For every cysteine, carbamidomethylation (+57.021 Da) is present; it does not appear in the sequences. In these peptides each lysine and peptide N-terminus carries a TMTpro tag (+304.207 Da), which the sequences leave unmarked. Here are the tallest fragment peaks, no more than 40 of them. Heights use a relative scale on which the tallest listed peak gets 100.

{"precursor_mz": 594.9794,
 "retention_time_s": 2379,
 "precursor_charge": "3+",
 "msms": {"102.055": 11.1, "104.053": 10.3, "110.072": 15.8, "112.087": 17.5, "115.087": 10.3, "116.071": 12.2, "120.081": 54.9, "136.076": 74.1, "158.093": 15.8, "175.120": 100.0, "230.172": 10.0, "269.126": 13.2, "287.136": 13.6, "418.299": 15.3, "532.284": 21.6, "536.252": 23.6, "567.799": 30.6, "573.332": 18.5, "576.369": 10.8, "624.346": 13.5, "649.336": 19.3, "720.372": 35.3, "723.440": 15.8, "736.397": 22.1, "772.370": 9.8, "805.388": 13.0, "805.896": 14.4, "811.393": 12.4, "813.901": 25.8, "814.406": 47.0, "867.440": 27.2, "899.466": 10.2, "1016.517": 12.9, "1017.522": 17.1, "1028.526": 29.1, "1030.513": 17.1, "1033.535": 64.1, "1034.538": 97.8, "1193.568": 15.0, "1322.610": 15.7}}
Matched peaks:
mz,ion
175.120,y1
136.076,Y immonium
120.081,F immonium
720.372,y6
567.799,b6^2
867.440,y7
536.252,y4
736.397,b3-NH3
532.284,b5^2
649.336,y5
573.332,b2-NH3
112.087,R-NH3 immonium
1030.513,y8
158.093,y1-NH3
1322.610,y10
1193.568,y9
287.136,y2-NH3
624.346,b7^2
102.055,E immonium
104.053,M immonium
899.466,b4-NH3
Proposed peptides:
1. REYYFAITMER: very strong, 99%
Elemental formula: C75[13C]7H124N18[15N]2O22S
Calculated monoisotopic mass: 1781.9095 Da
Protein match: Succinate--CoA ligase [ADP-forming] subunit beta, mitochondrial (Sucla2, Q9Z2I9)
Residues: 165-175
Organism: Mus musculus

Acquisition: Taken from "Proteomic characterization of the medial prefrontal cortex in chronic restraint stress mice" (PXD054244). Sample from Mus musculus. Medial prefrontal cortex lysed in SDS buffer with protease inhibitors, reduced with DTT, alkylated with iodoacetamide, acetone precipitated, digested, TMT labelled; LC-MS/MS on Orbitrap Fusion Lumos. Conditions of this sample: material: medial prefrontal cortex. Enzyme used for proteolysis: trypsin. The instrument in this experiment was Orbitrap Fusion Lumos.